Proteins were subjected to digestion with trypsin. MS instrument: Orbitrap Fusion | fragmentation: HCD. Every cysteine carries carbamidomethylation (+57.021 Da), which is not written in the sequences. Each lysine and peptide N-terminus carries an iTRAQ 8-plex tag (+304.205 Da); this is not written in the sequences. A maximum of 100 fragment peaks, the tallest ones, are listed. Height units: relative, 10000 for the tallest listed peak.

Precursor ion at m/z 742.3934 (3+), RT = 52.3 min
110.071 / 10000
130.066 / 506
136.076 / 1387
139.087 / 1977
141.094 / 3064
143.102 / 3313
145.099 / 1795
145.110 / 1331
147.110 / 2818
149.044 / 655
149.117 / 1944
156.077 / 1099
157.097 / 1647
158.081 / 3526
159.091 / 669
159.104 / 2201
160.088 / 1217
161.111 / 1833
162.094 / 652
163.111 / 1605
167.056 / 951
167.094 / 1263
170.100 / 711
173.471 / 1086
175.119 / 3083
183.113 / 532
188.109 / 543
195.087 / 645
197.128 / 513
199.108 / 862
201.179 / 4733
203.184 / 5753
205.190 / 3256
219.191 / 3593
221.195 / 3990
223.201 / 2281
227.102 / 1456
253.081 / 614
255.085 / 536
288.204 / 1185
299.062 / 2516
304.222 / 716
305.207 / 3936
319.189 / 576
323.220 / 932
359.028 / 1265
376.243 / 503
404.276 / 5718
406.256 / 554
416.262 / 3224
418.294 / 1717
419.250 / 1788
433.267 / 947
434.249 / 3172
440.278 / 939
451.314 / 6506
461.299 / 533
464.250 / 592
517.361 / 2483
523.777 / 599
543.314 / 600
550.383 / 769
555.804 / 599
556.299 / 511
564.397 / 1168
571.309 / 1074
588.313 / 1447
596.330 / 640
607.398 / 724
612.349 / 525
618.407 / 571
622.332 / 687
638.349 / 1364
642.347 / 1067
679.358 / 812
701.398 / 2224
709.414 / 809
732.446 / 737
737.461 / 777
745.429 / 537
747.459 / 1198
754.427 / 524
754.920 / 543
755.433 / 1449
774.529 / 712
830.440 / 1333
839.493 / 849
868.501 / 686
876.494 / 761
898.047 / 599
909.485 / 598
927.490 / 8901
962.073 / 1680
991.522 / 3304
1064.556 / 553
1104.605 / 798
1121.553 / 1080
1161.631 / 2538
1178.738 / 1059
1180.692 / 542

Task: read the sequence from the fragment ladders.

A neutral mass of 2224.158 Da follows from the precursor at m/z 742.3934 with charge 3+.

y ions, from the C-terminus, starting at water plus a proton (19.018):
y1 175.119: +156.101 = R
y 416.262: +241.143 = a gap consistent with L/I + Q
y 588.313: +172.051 = a gap consistent with D + G
y 701.398: +113.085 = L/I
y 830.440: +129.042 = E
y 927.490: +97.050 = P
y 1064.556: +137.066 = H
Step from the last y ion to MH+: 1160.61 = an unassigned stretch

b series | from N-terminus | start H+ (1.007):
b1 404.276: +403.269 = V with the terminal +304.21
b2 517.361: +113.085 = L/I
b3 618.407: +101.046 = T
b4 747.459: +129.052 = E
b5 876.494: +129.035 = E
b6 991.522: +115.028 = D
b7 1104.605: +113.083 = L/I
b8 1161.631: +57.026 = G

That gives VLTEEDLGHPEL(172.051 Da)(241.143 Da)R; these steps do not settle the rest. Read L as L or I.

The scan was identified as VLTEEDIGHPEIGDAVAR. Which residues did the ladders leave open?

172.051 Da is GD, whose residues add up to 172.048.
241.143 Da is AVA, whose residues add up to 241.143.
Peptide mass: 2224.164 Da (calculated).

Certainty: 99%
Identified fragments:
175.119 → y1
416.262 → y4
588.313 → y6
701.398 → y7
830.440 → y8
927.490 → y9
464.250 → y9++
1064.556 → y10
1121.553 → y11
404.276 → b1
517.361 → b2
618.407 → b3
747.459 → b4
876.494 → b5
991.522 → b6
1104.605 → b7
1161.631 → b8
909.485 → y9-H2O
523.777 → y10-H2O++
110.071 → Imm-H